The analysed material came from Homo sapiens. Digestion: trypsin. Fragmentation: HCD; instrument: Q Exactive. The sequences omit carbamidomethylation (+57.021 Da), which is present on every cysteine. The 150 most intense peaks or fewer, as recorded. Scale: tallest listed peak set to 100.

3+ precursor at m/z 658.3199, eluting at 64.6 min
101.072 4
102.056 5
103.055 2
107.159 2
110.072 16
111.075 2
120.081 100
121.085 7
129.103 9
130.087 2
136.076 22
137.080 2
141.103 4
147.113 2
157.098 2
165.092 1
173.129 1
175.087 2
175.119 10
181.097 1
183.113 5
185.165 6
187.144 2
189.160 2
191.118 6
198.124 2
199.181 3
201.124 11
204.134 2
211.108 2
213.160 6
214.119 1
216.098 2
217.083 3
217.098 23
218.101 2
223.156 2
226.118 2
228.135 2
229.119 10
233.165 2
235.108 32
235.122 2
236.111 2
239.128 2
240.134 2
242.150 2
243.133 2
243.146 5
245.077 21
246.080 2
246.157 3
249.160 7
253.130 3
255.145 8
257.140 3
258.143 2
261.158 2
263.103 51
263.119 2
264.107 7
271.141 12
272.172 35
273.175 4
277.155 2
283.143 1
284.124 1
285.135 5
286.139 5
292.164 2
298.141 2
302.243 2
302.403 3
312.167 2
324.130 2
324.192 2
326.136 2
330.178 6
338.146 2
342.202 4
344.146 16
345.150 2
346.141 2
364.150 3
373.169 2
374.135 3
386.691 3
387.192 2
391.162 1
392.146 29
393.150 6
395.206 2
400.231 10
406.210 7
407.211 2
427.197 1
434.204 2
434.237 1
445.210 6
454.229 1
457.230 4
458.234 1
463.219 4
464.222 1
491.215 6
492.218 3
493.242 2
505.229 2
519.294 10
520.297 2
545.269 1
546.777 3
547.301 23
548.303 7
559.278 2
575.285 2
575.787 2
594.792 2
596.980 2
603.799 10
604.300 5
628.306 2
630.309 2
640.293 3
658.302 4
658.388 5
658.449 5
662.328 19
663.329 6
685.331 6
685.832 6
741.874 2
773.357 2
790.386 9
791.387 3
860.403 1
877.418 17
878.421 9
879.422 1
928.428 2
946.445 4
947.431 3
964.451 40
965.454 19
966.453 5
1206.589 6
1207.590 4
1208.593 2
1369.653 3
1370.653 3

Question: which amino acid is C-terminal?
That is arginine (R).

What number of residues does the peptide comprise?
Its length is 15 residues.

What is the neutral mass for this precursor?
Evaluating 3 × (m/z − 1.00728) gives 1971.938 Da.

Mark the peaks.
101.072  imm. Q
102.056  imm. E
120.081  imm. F
121.085  imm. F iso1
136.076  imm. Y
137.080  imm. Y iso1
175.119  y_1
185.165  internal VL-CO
198.124  internal QP-CO
201.124  internal EV-CO
211.108  internal EV-H2O
213.160  internal VL
216.098  internal SQ
217.083  internal DE-CO
226.118  internal QP
229.119  internal EV
235.108  a_2
236.111  a_2 iso1
245.077  internal DE
246.080  internal DE iso1
249.160  internal LY-CO
255.145  y_2-NH3
263.103  b_2
264.107  b_2 iso1
272.172  y_2
273.175  y_2 iso1
277.155  internal LY
312.167  internal K(+114.04)S-H2O
324.192  internal EVL-H2O
326.136  internal DEV-H2O
330.178  internal K(+114.04)S
342.202  internal EVL
344.146  internal DEV
345.150  internal DEV iso1
364.150  a_3
374.135  b_3-H2O
386.691  y_6-H2O^2
387.192  y_6-H2O^2 iso1
391.162  internal QDF
392.146  b_3
393.150  b_3 iso1
400.231  y_3
406.210  internal YK(+114.04)
407.211  internal YK(+114.04) iso1
457.230  internal DEVL
458.234  internal DEVL iso1
463.219  a_4
464.222  a_4 iso1
491.215  b_4
492.218  b_4 iso1
493.242  internal YK(+114.04)S
519.294  internal LYK(+114.04)
520.297  internal LYK(+114.04) iso1
545.269  internal K(+114.04)SSQ
547.301  y_4
548.303  y_4 iso1
594.792  y_9-H2O^2
603.799  y_9^2
604.300  y_9^2 iso1
662.328  y_5
663.329  y_5 iso1
685.331  y_10^2
685.832  y_10^2 iso1
741.874  y_11^2
773.357  y_6-NH3
790.386  y_6
791.387  y_6 iso1
877.418  y_7
878.421  y_7 iso1
879.422  y_7 iso2
946.445  y_8-H2O
947.431  y_8-NH3
964.451  y_8
965.454  y_8 iso1
966.453  y_8 iso2
1206.589  y_9
1207.590  y_9 iso1
1208.593  y_9 iso2
1369.653  y_10
1370.653  y_10 iso1

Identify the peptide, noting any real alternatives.
FDEVLYK(+114.04)SSQDFQPR, very high

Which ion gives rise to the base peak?
m/z 120.081 is labelled imm. F, which refers to the immonium ion of phenylalanine.

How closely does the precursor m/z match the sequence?
The error is +2.6 ppm relative to the theoretical m/z of 658.3182.

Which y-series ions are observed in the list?
y1, y2, y3, y4, y5, y6, y7, y8, y9, y10 and y11.

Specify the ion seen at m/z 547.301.
The peak at m/z 547.301 belongs to y_4, i.e. the last 4 residues (FQPR), charge 1+.